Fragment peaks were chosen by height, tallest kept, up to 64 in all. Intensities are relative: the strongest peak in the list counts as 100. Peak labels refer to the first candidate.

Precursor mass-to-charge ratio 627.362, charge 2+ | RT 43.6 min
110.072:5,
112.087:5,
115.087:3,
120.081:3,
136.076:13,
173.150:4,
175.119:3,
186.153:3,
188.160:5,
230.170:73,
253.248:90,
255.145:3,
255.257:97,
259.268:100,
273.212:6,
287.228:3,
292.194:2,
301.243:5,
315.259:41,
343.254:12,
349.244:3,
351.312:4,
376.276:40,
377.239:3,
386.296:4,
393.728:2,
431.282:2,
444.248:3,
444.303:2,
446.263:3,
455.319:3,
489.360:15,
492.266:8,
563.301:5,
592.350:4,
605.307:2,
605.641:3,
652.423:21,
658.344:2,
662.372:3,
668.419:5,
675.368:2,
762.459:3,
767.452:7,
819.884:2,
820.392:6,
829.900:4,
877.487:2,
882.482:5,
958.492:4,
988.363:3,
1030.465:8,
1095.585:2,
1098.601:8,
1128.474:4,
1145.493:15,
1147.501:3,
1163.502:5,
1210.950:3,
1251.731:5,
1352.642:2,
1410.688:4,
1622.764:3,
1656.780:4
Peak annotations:
- 376.276: y1 +K(tmt)
- 592.350: y3 +SE
- 762.459: y5 +AV
- 877.487: y6 +D
- 377.239: b1 +(tmt)-F
- 492.266: b2 +D
- 563.301: b3 +A
- 662.372: b4 +V
- 349.244: a1
- 120.081: Imm-F
- 230.170: intact tag
Putative peptide: (tmt)-FDAVSEK(tmt)
P(correct): 0.90
Modifications: a TMT 6/10/11-plex tag on the N-terminus and a TMT 6/10/11-plex tag on K7
Matched intensity: 20%
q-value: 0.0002
Measured neutral mass: 1252.709 Da

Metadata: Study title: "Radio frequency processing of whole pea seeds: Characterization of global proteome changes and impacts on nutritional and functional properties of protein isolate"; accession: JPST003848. The material is from Lathyrus oleraceus subsp. oleraceus. The sample was digested using trypsin. MS/MS acquired on Q Exactive.